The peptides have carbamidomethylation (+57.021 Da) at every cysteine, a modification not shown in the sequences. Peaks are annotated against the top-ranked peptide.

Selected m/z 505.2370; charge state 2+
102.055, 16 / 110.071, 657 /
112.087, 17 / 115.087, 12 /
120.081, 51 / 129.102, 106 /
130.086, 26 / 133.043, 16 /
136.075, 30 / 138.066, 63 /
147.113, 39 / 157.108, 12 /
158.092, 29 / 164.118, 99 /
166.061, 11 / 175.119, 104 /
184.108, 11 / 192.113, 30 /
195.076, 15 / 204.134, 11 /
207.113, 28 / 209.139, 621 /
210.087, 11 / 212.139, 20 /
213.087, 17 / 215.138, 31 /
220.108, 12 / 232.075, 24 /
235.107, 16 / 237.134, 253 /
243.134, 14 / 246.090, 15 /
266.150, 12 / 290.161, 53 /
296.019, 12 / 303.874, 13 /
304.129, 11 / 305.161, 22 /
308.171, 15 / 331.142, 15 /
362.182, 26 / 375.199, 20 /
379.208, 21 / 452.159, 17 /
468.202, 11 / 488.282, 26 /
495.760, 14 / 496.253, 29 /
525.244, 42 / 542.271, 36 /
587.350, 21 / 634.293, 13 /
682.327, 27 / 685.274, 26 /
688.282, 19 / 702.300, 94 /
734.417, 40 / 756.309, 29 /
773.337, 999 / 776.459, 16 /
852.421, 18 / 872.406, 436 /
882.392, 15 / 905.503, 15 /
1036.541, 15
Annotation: 175.119 y1 +R; 379.208 y3 +GF; 542.271 y4 +Y; 702.300 y5 +C; 773.337 y6 +A; 872.406 y7 +V; 237.134 b2 +HV; 308.171 b3 +A; 468.202 b4 +C; 688.282 b6 +YG; 157.108 y1-H2O; 158.092 y1-NH3; 305.161 y2-NH3; 362.182 y3-NH3; 525.244 y4-NH3; 685.274 y5-NH3; 756.309 y6-NH3; 290.161 b3-H2O; 209.139 a2; 232.075 AC internal; 331.142 VAC internal; 452.159 ACYG internal; 110.071 immonium H; 112.087 immonium R-NH3; 120.081 immonium F; 133.043 immonium C(cam); 136.075 immonium Y
Candidate peptides:
* HVACYGFR [near certain]
Mass error: -0.5 ppm | Cleavages seen: 7 of 7 | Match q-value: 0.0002 | Source protein: Focal adhesion kinase 1 (PTK2, Q05397) | Precursor neutral mass: 1008.459 Da | Residues whose order the peaks leave open: none

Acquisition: The sample was taken from Homo sapiens. The sample: material: right atrium biopsy; clinical group: mitral valve regurgitation; fraction: 3. The digesting enzyme was trypsin. For these measurements the instrument was Q Exactive and fragmentation was done by HCD.